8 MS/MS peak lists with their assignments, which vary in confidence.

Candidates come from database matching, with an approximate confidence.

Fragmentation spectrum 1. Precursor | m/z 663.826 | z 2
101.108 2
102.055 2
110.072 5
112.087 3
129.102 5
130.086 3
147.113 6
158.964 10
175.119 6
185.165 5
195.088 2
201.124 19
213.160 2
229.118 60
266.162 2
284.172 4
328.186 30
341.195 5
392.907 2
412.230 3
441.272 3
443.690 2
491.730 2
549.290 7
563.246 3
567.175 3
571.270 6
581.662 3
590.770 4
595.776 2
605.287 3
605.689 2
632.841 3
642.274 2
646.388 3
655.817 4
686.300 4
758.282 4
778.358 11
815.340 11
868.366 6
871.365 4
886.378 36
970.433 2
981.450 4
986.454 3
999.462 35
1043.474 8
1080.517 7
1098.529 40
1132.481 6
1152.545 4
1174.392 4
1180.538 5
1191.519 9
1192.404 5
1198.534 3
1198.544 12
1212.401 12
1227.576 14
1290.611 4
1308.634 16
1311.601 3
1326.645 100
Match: VEVIAEDHAGHK plus a sodium ion in place of a proton (+21.982 Da), site not determined (confidence 90%)
Neutral mass: 1325.637 Da
Ion assignments: 1326.645 -> p, 229.118 -> b2, 1098.529 -> y10, 886.378 -> y8, 999.462 -> y9, 328.186 -> b3, 201.124 -> a2, 1227.576 -> y11, 778.358 -> b7, 815.340 -> y7, 1043.474 -> b10, 1080.517 -> y10-H2O, 549.290 -> y5, 868.366 -> y8-H2O, 147.113 -> y1, 1180.538 -> b11, 110.072 -> H immonium, 185.165 -> int. VI-CO, 129.102 -> y1-H2O, 341.195 -> y3, 686.300 -> y6, 1152.545 -> a11, 284.172 -> y2, 981.450 -> y9-H2O, 590.770 -> b11++, 412.230 -> y4, 605.287 -> y11-H2O++, 986.454 -> b9, 441.272 -> b4, 130.086 -> y1-NH3, 213.160 -> int. VI, 102.055 -> E immonium, 195.088 -> int. GH, 266.162 -> y2-H2O, 443.690 -> y8++, 101.108 -> K immonium

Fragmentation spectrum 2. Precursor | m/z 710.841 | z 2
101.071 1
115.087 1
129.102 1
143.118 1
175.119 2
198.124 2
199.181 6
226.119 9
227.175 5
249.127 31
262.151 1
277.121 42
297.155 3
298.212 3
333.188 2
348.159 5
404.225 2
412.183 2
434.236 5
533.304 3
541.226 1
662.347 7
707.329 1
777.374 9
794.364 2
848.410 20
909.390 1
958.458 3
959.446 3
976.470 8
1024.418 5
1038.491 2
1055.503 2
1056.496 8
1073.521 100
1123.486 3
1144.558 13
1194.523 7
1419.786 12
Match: M[+31.9898]LAPQADEVTASR (confidence 85%); or anything else (confidence 15%)
Matched intensity: 84%; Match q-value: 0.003; Neutral mass: 1419.667 Da
Ion assignments: 1073.521 -> y10, 277.121 -> b2, 249.127 -> a2, 848.410 -> y8, 1144.558 -> y11, 226.119 -> int. PQ, 777.374 -> y7, 1056.496 -> y10-NH3, 976.470 -> y9, 662.347 -> y6, 434.236 -> y4, 348.159 -> b3, 958.458 -> y9-H2O, 297.155 -> int. APQ, 533.304 -> y5, 959.446 -> y9-NH3, 412.183 -> int. PQAD, 175.119 -> y1, 198.124 -> int. PQ-CO, 1055.503 -> y10-H2O, 333.188 -> y3, 541.226 -> int. PQADE, 101.071 -> Q immonium, 262.151 -> y2

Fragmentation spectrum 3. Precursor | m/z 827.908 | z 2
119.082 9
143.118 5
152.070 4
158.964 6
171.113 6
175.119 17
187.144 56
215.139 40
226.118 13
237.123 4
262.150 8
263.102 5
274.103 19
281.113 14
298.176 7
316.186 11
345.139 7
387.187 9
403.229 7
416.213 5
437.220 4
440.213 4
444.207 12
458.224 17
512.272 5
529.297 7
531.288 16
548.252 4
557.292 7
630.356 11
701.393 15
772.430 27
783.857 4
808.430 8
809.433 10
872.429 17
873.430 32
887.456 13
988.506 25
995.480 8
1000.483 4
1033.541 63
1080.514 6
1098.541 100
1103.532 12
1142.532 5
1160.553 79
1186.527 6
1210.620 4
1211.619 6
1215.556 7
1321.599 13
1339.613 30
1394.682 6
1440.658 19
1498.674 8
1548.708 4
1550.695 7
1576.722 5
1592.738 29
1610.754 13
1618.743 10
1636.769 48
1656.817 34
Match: AVSGELPQ[+0.9840]PQVEM[+15.9949]PR (confidence 50%); or anything else (confidence 50%)
Neutral mass: 1653.801 Da
Ion assignments: 872.429 -> y7, 175.119 -> y1, 444.207 -> b5, 808.430 -> y7-CH4SO, 557.292 -> b6, 529.297 -> a6, 171.113 -> b2, 1080.514 -> y9-H2O, 1211.619 -> y10, 143.118 -> a2, 416.213 -> a5, 548.252 -> y4

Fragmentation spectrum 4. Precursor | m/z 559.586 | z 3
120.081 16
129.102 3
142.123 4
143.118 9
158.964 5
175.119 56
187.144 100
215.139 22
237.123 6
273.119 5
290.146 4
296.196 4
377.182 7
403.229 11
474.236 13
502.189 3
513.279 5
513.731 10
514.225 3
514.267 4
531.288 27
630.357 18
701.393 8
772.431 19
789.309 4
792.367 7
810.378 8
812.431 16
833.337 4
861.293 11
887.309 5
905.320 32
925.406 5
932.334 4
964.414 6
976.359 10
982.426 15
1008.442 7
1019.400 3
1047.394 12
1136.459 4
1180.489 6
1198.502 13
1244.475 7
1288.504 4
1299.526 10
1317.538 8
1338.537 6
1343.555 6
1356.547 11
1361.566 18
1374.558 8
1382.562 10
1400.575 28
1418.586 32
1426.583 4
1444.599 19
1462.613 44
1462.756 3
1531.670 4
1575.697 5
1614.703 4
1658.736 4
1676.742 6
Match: unknown
Neutral mass: 1675.736 Da

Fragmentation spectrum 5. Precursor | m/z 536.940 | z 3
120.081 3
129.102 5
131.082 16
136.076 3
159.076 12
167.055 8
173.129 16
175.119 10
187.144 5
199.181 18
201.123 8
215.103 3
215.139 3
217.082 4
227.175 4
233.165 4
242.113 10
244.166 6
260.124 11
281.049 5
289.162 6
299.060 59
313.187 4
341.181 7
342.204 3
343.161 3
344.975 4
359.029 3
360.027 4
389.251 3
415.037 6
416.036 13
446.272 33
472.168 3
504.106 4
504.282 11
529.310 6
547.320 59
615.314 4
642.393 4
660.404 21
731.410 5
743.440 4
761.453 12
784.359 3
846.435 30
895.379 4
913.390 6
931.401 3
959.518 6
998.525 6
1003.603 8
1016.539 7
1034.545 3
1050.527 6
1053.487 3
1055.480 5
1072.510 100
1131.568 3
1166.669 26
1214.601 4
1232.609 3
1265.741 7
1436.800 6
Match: SATVTDN[+0.9840]GTTLTGTIR (confidence 95%)
Matched intensity: 33%; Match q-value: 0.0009; Neutral mass: 1607.798 Da
Ion assignments: 547.320 -> y5, 446.272 -> y4, 660.404 -> y6, 131.082 -> a2, 761.453 -> y7, 159.076 -> b2, 260.124 -> b3, 242.113 -> b3-H2O, 175.119 -> y1, 1016.539 -> y10-H2O, 341.181 -> b4-H2O, 529.310 -> y5-H2O, 642.393 -> y6-H2O, 743.440 -> y7-H2O, 389.251 -> y3, 1034.545 -> y10, 931.401 -> b10-H2O, 1232.609 -> y12-H2O, 1131.568 -> y11-H2O

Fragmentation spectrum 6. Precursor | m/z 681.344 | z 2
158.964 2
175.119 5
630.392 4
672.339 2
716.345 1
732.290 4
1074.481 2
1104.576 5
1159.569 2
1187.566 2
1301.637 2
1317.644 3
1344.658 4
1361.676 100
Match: AGESLHDTQLIR, carrying a sodium ion in place of a proton (+21.982 Da) at an undetermined site (confidence 40%); or anything else (confidence 60%)
Neutral mass: 1360.673 Da
Ion assignments: 1361.676 -> p, 175.119 -> y1, 732.290 -> b7, 630.392 -> y5, 672.339 -> p-H2O++, 1187.566 -> b11, 1159.569 -> a11, 1074.481 -> b10

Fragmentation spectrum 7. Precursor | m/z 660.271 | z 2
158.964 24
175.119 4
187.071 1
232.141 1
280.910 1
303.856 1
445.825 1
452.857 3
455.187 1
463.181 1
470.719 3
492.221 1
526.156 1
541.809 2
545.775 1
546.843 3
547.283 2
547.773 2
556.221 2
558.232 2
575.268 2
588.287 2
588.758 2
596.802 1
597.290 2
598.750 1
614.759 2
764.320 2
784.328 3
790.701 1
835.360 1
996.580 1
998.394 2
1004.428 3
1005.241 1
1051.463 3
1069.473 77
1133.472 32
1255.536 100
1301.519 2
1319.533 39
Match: ADERYEAM[+31.9898]M[+15.9949]R (confidence 40%); or anything else (confidence 60%)
Neutral mass: 1318.527 Da
Ion assignments: 1069.473 -> y8-CH4SO, 1319.533 -> p, 1133.472 -> y8, 175.119 -> y1, 1004.428 -> y7, 784.328 -> y6-CH4SO, 998.394 -> b8, 556.221 -> y4, 764.320 -> b6, 558.232 -> y8-H2O++, 492.221 -> y4-CH4SO, 835.360 -> b7, 455.187 -> b4-NH3, 187.071 -> b2

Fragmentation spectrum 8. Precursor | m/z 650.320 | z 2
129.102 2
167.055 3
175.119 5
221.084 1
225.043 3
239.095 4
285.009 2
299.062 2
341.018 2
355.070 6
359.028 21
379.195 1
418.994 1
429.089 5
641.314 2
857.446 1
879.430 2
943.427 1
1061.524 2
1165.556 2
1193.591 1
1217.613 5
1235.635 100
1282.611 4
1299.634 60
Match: no confident match
Neutral mass: 1298.625 Da

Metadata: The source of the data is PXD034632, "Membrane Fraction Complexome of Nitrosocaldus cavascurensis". The sample was taken from Candidatus Nitrosocaldus cavascurensis. The proteins were cleaved with trypsin. Source instrument: Q Exactive HF. The peak lists were processed by MaxQuant, which moves fragments of known charge to their 1+ m/z.